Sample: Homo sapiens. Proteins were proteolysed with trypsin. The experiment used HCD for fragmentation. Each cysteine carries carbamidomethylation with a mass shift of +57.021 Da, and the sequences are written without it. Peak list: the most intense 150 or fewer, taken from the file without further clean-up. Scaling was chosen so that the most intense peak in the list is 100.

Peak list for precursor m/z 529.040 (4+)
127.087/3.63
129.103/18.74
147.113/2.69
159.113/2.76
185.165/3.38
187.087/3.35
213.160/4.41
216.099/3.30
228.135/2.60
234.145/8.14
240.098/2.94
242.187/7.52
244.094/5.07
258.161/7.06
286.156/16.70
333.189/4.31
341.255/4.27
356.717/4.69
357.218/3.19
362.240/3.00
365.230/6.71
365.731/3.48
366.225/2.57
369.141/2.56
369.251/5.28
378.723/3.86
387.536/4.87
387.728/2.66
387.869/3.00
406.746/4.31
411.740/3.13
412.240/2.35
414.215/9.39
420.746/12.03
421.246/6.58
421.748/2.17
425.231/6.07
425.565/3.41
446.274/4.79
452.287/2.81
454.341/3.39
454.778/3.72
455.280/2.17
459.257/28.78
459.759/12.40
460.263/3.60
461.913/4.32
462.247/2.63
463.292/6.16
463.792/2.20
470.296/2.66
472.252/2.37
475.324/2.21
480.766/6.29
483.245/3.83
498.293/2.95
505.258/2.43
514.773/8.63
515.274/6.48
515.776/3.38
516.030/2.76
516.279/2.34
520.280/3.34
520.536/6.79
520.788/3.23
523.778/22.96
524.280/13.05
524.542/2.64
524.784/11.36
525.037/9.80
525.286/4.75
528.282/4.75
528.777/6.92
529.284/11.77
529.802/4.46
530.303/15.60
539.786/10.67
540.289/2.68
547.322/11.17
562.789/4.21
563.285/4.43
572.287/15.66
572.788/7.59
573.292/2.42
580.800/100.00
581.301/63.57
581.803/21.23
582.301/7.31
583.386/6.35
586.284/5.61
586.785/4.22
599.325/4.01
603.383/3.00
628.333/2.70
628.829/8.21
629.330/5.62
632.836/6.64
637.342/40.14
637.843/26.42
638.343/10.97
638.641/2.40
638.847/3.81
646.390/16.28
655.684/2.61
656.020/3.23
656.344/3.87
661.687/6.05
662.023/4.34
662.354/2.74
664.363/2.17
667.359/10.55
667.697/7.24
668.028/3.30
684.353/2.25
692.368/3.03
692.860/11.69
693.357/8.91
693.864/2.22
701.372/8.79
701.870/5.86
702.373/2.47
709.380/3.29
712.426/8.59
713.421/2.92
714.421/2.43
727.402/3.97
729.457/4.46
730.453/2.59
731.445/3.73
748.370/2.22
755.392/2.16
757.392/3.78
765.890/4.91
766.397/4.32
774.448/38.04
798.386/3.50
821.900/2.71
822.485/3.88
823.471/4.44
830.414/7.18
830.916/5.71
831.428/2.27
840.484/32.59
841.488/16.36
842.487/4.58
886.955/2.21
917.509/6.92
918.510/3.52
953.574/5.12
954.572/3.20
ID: IKVLEEQINEGEQQLKSK 90%
Theoretical neutral mass: 2112.1426 Da | From protein: Sorting nexin-4 (SNX4, O95219) | Order not fixed by the main ion series: G11-E12
Fragment matches:
ion	m/z
y(1)-H2O	129.103
y(1)	147.113
y(4) 3+	159.113
VL-CO internal	185.165
VL internal	213.160
NE-CO internal	216.099
IN internal	228.135
y(2)	234.145
b(2)	242.187
NE internal	244.094
b(3)	341.255
b(6) 2+	356.717
b(6) 2+ isotope	357.218
y(3)	362.240
y(6) 2+	366.225
y(10) 3+	387.536
y(10) 3+ isotope	387.869
b(7)-H2O 2+	411.740
b(7)-H2O 2+ isotope	412.240
b(7) 2+	420.746
b(7) 2+ isotope	421.246
b(7) 2+ 2nd isotope	421.748
y(11) 3+	425.231
y(11) 3+ isotope	425.565
b(4)	454.341
y(8) 2+	459.257
y(8) 2+ isotope	459.759
y(8) 2+ 2nd isotope	460.263
KVLE internal	470.296
y(4)	475.324
y(9)-H2O 2+	514.773
y(9)-H2O 2+ isotope	515.274
y(9)-H2O 2+ 2nd isotope	515.776
y(9)-H2O 2+ 3rd isotope	516.279
y(9) 2+	523.778
y(9) 2+ isotope	524.280
p-H2O 4+	524.542
y(9) 2+ 2nd isotope	524.784
y(9) 2+ 3rd isotope	525.286
y(10)-NH3 2+	572.287
y(10)-NH3 2+ isotope	572.788
y(10)-NH3 2+ 2nd isotope	573.292
y(10) 2+	580.800
y(10) 2+ isotope	581.301
y(10) 2+ 2nd isotope	581.803
y(10) 2+ 3rd isotope	582.301
b(5)	583.386
y(5)	603.383
y(11)-H2O 2+	628.333
y(11)-NH3 2+	628.829
y(11)-NH3 2+ isotope	629.330
y(11) 2+	637.342
y(11) 2+ isotope	637.843
y(11) 2+ 2nd isotope	638.343
y(11) 2+ 3rd isotope	638.847
y(17) 3+	667.359
y(17) 3+ isotope	667.697
y(17) 3+ 2nd isotope	668.028
y(12)-H2O 2+	692.368
y(12)-NH3 2+	692.860
y(12)-NH3 2+ isotope	693.357
y(12)-NH3 2+ 2nd isotope	693.864
y(12) 2+	701.372
y(12) 2+ isotope	701.870
y(12) 2+ 2nd isotope	702.373
b(6)	712.426
y(6)	731.445
y(13) 2+	765.890
y(13) 2+ isotope	766.397
y(14)-NH3 2+	821.900
y(14) 2+	830.414
y(14) 2+ isotope	830.916
b(7)	840.484
b(7) isotope	841.488
b(7) 2nd isotope	842.487
y(15) 2+	886.955
y(8)	917.509
y(8) isotope	918.510
b(8)	953.574
b(8) isotope	954.572